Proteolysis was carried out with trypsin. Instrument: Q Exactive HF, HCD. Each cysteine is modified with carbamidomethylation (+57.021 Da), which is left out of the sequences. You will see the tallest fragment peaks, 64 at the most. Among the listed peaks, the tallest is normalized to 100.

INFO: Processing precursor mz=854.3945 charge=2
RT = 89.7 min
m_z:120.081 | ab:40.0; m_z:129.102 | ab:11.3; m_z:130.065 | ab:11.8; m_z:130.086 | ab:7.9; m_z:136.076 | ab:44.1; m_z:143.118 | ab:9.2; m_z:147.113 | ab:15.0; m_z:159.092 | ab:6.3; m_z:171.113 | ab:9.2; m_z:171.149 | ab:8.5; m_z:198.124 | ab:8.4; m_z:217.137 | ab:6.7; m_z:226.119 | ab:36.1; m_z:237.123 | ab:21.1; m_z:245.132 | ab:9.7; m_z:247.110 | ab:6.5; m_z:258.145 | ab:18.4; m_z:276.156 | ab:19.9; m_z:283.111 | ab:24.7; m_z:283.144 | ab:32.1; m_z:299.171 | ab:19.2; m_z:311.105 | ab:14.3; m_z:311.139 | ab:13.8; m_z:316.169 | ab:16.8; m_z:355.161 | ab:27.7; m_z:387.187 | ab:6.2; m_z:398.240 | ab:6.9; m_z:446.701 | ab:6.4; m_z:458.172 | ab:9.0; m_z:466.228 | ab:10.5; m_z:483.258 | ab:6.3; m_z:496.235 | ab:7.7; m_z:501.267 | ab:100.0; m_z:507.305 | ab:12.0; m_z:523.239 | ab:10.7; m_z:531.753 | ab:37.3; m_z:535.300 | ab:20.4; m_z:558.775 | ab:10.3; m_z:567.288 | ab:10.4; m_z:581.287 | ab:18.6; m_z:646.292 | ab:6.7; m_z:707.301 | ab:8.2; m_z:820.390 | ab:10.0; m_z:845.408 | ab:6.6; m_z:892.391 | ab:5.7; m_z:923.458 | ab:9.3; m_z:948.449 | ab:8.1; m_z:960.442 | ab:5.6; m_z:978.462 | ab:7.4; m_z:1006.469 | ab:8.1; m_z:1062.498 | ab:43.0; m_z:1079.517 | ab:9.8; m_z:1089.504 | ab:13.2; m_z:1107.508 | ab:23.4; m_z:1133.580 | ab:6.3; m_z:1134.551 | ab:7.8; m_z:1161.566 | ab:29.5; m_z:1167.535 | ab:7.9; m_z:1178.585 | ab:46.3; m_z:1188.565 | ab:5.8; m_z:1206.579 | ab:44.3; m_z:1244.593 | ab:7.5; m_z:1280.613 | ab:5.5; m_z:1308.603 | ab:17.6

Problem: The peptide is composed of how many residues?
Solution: Residue count: 15.

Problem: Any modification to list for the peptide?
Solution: Yes (oxidation on M12).

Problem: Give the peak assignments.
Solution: [(237.123, "y2+"), (646.292, "y5+"), (171.113, "b2+"), (299.171, "b3+"), (398.240, "b4+"), (535.300, "b5+"), (948.449, "b9+"), (1062.498, "b10+"), (531.753, "b10++"), (1161.566, "b11+"), (581.287, "b11++"), (1308.603, "b12+"), (523.239, "b10-NH3++"), (143.118, "a2+"), (507.305, "a5+"), (458.172, "M(ox)YF internal"), (120.081, "imm. F"), (136.076, "imm. Y")]

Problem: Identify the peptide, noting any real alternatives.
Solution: AVQVHPDSNNVM(ox)YFA
Estimated confidence: high
Other contenders: -
Probably mixed in: MLALIDEPSTGEHAPK (2+), giving y1+ 147.113, b2+ 245.132, b3+ 316.169, y9+ 923.458, y11+ 1167.535, y12+ 1280.613